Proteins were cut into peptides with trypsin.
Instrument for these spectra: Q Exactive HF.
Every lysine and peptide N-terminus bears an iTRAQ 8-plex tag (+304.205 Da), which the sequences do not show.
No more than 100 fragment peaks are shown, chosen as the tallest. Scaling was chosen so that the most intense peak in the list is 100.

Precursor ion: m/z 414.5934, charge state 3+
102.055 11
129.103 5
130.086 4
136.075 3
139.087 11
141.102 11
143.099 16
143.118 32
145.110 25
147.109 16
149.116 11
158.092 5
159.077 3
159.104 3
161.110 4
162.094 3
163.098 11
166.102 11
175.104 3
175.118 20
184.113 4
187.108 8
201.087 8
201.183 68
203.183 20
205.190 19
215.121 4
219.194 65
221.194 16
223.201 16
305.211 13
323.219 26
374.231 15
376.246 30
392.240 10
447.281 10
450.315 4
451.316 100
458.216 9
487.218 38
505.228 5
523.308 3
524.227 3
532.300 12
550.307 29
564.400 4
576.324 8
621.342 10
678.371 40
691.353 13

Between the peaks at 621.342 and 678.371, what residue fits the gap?
Gap 57.029: glycine (G), residue mass 57.021.

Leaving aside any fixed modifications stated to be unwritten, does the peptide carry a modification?
No.

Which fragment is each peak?
451.316	y1 +K
564.400	y2 +L
392.240	b1 +S
550.307	b3 +TG
621.342	b4 +A
678.371	b5 +G
532.300	b3-H2O
305.211	whole tag

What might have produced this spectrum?
1) STGAGLK | 95%

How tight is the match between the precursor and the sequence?
Using the theoretical m/z of 414.5940, one obtains an error of -1.4 ppm.

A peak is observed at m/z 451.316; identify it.
The ion y1 accounts for m/z 451.316: the last residue (K), charge 1+.

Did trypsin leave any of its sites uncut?
Zero missed sites.